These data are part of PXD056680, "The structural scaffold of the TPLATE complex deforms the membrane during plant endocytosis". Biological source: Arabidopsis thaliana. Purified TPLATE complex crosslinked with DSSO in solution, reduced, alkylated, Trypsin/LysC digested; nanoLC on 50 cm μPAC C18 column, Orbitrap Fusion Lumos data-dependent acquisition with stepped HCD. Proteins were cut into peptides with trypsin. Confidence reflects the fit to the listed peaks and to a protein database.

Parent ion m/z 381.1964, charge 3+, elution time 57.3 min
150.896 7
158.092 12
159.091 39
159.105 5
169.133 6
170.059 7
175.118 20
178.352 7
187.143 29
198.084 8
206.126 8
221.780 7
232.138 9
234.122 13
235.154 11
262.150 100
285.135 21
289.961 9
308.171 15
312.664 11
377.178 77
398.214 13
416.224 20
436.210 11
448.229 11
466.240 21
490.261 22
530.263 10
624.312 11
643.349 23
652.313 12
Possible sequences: {"[Carbamidomethyl]-IHTGWLDSR": "55%", "IH[Carbamidomethyl]TGWLDSR": "20%", "another sequence or form": "25%"}
Neutral mass: 1140.567 Da
Fragment assignments for the leading candidate:
150.896 7 ?
158.092 12 y1-17
159.091 39 imm(W)
159.105 5 ?
169.133 6 ?
170.059 7 ?
175.118 20 y1
178.352 7 ?
187.143 29 ?
198.084 8 ?
206.126 8 ?
221.780 7 ?
232.138 9 ?
234.122 13 ?
235.154 11 ?
262.150 100 y2
285.135 21 ?
289.961 9 ?
308.171 15 b2
312.664 11 ?
377.178 77 y3
398.214 13 ?
416.224 20 ?
436.210 11 ?
448.229 11 b4-18
466.240 21 b4
490.261 22 y4
530.263 10 ?
624.312 11 ?
643.349 23 ?
652.313 12 b5